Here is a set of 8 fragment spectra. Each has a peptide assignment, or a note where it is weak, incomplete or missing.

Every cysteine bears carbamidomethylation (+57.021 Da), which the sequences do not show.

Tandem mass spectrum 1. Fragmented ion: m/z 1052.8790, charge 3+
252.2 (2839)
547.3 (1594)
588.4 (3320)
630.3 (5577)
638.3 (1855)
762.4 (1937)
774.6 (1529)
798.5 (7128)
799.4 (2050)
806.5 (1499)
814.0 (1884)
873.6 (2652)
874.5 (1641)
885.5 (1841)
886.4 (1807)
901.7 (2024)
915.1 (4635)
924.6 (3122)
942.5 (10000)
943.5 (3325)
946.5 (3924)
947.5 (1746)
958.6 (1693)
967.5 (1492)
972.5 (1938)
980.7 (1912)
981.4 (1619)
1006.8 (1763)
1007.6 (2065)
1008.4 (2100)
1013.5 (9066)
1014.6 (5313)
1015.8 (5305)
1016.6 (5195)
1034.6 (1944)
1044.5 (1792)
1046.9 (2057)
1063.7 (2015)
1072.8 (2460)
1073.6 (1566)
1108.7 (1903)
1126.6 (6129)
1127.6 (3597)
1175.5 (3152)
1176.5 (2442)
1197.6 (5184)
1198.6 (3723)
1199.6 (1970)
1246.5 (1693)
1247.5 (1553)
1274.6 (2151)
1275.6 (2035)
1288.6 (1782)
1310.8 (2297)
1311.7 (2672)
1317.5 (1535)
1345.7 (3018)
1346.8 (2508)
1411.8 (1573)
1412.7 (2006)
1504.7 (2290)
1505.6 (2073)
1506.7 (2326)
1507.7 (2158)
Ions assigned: no ion series assigned
Rank 1: no reliable match

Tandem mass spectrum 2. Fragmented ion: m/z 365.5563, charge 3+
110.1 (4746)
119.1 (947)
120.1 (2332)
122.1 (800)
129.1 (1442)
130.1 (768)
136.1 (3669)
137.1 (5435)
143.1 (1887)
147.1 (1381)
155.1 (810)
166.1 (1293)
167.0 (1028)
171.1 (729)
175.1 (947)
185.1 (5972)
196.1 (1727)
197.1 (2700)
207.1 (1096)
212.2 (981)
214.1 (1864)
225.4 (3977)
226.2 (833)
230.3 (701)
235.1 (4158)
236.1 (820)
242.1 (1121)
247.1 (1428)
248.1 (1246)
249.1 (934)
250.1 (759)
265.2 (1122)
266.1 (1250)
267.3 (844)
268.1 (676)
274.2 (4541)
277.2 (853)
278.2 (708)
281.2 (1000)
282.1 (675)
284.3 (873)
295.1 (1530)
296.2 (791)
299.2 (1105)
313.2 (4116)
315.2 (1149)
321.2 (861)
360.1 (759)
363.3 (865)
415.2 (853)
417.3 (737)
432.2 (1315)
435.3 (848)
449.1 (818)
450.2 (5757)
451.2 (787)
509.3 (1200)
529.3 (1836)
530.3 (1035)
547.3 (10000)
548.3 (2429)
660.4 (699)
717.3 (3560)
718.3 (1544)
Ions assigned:
  185.1 y1 +R(+10.01)
  313.2 y2 +Q
  450.2 y3 +H
  547.3 y4 +P
  274.2 y4++
  660.4 y5 +L
  717.3 y6 +G
  265.2 b2 +K(+8.01)Q
  435.3 b4 +LG
  295.1 y2-H2O
  432.2 y3-H2O
  247.1 b2-H2O
  417.3 b4-H2O
  110.1 immonium H
  451.2 y3 iso1
  718.3 y6 iso1
Rank 1: K(+8.01)QLGLPHQR(+10.01), near certain

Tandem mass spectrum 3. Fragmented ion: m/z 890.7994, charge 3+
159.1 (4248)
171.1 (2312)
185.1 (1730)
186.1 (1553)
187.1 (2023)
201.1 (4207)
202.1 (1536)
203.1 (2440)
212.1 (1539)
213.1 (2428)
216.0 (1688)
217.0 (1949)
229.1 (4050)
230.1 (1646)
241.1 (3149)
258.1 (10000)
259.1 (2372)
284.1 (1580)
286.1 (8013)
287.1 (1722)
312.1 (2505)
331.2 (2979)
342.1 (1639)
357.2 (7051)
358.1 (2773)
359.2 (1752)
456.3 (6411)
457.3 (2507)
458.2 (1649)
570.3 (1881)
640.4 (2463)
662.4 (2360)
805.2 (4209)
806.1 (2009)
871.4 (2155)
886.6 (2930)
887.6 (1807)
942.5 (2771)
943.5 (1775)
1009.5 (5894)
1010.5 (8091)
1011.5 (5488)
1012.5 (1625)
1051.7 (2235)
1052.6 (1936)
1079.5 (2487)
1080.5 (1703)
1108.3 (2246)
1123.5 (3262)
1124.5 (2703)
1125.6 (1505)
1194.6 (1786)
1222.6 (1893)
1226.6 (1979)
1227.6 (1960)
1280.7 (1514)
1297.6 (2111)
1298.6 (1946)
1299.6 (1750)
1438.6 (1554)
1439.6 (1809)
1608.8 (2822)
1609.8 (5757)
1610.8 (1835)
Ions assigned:
  212.1 y2 +GK(+8.01)
  359.2 y3 +F
  570.3 y5 +NP
  871.4 y8 +SLT
  942.5 y9 +A
  1079.5 y10 +H
  1226.6 y11 +F
  1297.6 y12 +A
  1608.8 y15 +PTL
  805.2 y15++
  886.6 y16++ +Y
  1051.7 y19++ +SQD
  286.1 b2 +WV
  357.2 b3 +A
  342.1 y3-NH3
  640.4 y12-H2O++
  258.1 a2
  229.1 y4++ or b4++
  456.3 y4 or b4
  1108.3 y20++ or b20++
  159.1 immonium W
  943.5 y9 iso1
  1080.5 y10 iso1
  1298.6 y12 iso1
Rank 1: WVAVLSQDYPTLAFHASLTNPFGK(+8.01), near certain

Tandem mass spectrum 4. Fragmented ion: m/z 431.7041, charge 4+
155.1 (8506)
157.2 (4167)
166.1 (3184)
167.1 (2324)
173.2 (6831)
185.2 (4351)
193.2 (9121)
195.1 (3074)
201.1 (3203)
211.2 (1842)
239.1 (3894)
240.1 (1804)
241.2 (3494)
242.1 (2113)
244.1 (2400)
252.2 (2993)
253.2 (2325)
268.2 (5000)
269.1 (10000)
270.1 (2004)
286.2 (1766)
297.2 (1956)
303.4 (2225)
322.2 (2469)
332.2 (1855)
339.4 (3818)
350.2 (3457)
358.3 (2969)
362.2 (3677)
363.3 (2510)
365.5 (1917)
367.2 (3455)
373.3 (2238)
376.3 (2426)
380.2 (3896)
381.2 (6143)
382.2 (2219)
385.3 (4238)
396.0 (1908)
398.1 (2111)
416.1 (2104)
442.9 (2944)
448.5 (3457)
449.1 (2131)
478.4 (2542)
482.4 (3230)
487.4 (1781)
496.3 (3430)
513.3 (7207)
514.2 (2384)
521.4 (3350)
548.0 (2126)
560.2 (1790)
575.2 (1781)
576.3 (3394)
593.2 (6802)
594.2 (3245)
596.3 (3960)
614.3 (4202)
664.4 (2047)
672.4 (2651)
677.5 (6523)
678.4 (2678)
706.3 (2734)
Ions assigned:
  155.1 y1 +K(+8.01)
  268.2 y2 +L
  381.2 y3 +I
  496.3 y4 +D
  487.4 y8++
  269.1 b2 +HM
  398.1 b3 +E
  513.3 b4 +D
  614.3 b5 +T
  376.3 b6++ +H
  482.4 b8++ +PD
  672.4 b11++ +HQD
  596.3 b5-H2O
  241.2 a2
  478.4 y4-H2O or y8-H2O++
  382.2 y3 iso1
  514.2 b4 iso1
Rank 1: HMEDTHPDHQDILK(+8.01), near certain

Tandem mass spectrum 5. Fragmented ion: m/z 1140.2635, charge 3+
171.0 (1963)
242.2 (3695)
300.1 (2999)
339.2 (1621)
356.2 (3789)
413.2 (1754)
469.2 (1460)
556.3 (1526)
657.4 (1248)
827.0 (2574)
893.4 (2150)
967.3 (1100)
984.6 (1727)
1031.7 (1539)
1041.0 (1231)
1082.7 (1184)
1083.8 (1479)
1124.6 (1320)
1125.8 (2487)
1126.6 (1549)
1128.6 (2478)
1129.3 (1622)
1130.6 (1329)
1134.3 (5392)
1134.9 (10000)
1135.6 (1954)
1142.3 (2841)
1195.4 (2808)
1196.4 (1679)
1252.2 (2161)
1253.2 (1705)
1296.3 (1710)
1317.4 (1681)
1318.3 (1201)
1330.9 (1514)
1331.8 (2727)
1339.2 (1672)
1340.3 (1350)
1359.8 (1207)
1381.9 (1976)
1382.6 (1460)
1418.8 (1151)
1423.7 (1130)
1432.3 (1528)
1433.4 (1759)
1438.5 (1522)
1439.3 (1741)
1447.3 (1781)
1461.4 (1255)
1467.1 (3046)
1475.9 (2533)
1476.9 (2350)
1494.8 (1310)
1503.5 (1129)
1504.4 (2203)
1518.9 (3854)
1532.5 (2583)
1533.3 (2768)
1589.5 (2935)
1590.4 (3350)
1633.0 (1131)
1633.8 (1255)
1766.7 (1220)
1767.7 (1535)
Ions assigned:
  242.2 y2 +SK(+8.01)
  356.2 y3 +N
  469.2 y4 +L
  556.3 y5 +S
  657.4 y6 +T
  1767.7 y16
  984.6 y18++ +LS
  1339.2 y24++
  893.4 y24+++
  1447.3 y26++ +TD
  1083.8 y29+++ +EIL
  171.0 b2 +GI
  300.1 b3 +E
  413.2 b4 +I
  1126.6 b10
  1766.7 b16
  967.3 b17++ +R(+10.01)
  1031.7 b18++ +E
  1195.4 b21++ +TLL
  1252.2 b22++ +N
  1381.9 b25++ +SAT
  1432.3 b26++ +T
  1475.9 b27++ +S
  1532.5 b28++ +L
  1589.5 b29++ +N
  1633.0 b30++ +S
  339.2 y3-NH3
  1494.8 y27-H2O++
  1633.8 b15-H2O
  1467.1 b27-H2O++ or b27-NH3++
  1134.3 parent-H2O+++
Rank 1: GIEILTDMSR(+10.01)PVELSDR(+10.01)ETLLNSATTSLNSK(+8.01), near certain

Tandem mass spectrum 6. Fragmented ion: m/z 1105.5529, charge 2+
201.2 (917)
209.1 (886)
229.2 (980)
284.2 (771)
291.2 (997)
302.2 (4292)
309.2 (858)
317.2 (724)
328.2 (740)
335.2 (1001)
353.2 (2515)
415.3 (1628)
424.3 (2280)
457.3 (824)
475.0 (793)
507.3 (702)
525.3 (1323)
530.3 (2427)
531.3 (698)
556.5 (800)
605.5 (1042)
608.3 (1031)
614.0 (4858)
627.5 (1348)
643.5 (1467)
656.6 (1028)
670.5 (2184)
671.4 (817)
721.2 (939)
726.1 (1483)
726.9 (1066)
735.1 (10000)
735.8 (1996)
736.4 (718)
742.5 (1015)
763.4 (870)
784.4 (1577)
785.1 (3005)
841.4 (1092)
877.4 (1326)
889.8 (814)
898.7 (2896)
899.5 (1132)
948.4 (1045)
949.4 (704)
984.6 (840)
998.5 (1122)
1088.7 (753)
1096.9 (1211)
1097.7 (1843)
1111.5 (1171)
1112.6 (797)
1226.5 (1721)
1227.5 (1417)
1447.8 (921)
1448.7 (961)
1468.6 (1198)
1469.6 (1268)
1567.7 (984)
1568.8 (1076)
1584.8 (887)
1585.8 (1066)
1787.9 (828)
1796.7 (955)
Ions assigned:
  302.2 y2 +FK(+8.01)
  415.3 y3 +I
  530.3 y4 +D
  643.5 y5 +I
  742.5 y6 +V
  984.6 y8 +LE
  1447.8 y12
  1584.8 y13 +H
  353.2 b3 +NTH
  424.3 b4 +A
  525.3 b5 +T
  763.4 b7 +TH
  877.4 b8 +N
  948.4 b9 +A
  475.0 b9++
  1111.5 b10 +Y
  1226.5 b11 +D
  614.0 b11++
  670.5 b12++ +L
  1468.6 b13 +E
  735.1 b13++
  1567.7 b14 +V
  284.2 y2-H2O
  335.2 b3-H2O
  507.3 b5-H2O
  608.3 b6-H2O
  1096.9 parent-H2O++
  531.3 y4 iso1
  949.4 b9 iso1
  1112.6 b10 iso1
  1227.5 b11 iso1
  1448.7 y12 iso1
  1469.6 b13 iso1
  1568.8 b14 iso1
  1585.8 y13 iso1
Rank 1: NTHATTHNAYDLEVIDIFK(+8.01), near certain

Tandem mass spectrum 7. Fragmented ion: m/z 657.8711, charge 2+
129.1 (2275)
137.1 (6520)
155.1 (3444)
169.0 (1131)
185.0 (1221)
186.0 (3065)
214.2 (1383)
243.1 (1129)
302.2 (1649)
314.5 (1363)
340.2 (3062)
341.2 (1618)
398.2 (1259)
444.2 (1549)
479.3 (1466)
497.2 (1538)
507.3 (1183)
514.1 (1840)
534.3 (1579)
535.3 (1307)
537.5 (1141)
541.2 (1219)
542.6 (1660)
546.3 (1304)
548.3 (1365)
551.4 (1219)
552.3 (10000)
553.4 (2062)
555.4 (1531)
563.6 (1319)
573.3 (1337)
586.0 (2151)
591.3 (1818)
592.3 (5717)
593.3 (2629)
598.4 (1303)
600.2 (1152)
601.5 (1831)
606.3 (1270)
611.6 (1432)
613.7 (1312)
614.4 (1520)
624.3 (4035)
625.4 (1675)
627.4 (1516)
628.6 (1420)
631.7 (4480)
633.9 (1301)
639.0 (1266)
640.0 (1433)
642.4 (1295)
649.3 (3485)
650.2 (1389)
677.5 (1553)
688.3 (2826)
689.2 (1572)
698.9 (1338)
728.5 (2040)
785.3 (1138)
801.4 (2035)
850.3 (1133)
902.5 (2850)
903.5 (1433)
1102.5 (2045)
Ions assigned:
  155.1 y1 +K(+8.01)
  340.2 y3 +GQ
  552.3 y5 +PD
  688.3 y6 +K(+8.01)
  801.4 y7 +L
  902.5 y8 +T
  601.5 y11++ +GNQ
  514.1 b5
  627.4 b6 +L
  137.1 y1-H2O
  534.3 y5-H2O
  592.3 y11-H2O++
  497.2 b5-NH3
  649.3 parent-H2O++
  553.4 y5 iso1
  689.2 y6 iso1
  903.5 y8 iso1
Rank 1: LGNQTLK(+8.01)PDGQK(+8.01), near certain

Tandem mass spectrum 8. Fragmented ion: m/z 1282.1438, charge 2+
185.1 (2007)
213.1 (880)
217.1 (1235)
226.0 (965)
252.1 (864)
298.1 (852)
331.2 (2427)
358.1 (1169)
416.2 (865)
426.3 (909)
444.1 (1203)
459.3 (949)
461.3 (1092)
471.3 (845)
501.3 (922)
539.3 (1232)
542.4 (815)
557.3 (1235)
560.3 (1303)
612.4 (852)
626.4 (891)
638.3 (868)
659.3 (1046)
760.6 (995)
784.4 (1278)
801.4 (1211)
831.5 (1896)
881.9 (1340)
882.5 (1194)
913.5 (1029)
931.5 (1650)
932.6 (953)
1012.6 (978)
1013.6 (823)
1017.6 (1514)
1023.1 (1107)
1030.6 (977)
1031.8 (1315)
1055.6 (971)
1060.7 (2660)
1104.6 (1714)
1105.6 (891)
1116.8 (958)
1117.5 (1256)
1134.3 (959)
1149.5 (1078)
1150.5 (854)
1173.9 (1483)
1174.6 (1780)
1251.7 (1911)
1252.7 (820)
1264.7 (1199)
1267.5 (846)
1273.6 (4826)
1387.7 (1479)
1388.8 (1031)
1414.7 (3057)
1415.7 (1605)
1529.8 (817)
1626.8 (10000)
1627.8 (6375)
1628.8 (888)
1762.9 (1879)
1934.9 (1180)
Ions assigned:
  185.1 y1 +R(+10.01)
  298.1 y2 +L
  461.3 y3 +Y
  560.3 y4 +V
  659.3 y5 +V
  831.5 y7 +AT
  1017.6 y9 +SV
  1104.6 y10 +S
  1251.7 y11 +F
  626.4 y11++
  1414.7 y12 +Y
  1529.8 y13 +D
  1626.8 y14 +P
  1762.9 y15 +K(+8.01)
  881.9 y15++
  1934.9 y17 +GD
  1060.7 y19++ +GQ
  1117.5 y20++ +L
  1174.6 y21++ +N
  217.1 b2 +SE
  331.2 b3 +N
  444.1 b4 +L
  501.3 b5 +G
  801.4 b8 +QGD
  1149.5 b11 +K(+8.01)PD
  542.4 y4-H2O
  913.5 y8-NH3
  1023.1 y18-H2O++
  426.3 b4-H2O
  612.4 b6-NH3
  784.4 b8-NH3
  416.2 a4
  1105.6 y10 iso1
  1150.5 b11 iso1
  1252.7 y11 iso1
  1415.7 y12 iso1
  1627.8 y14 iso1
Rank 1: SENLGQGDK(+8.01)PDYFSSVATVVYLR(+10.01), near certain

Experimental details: Sample: Homo sapiens. These spectra were measured on Orbitrap Fusion. Expect fragment mass errors of up to 0.5 m/z.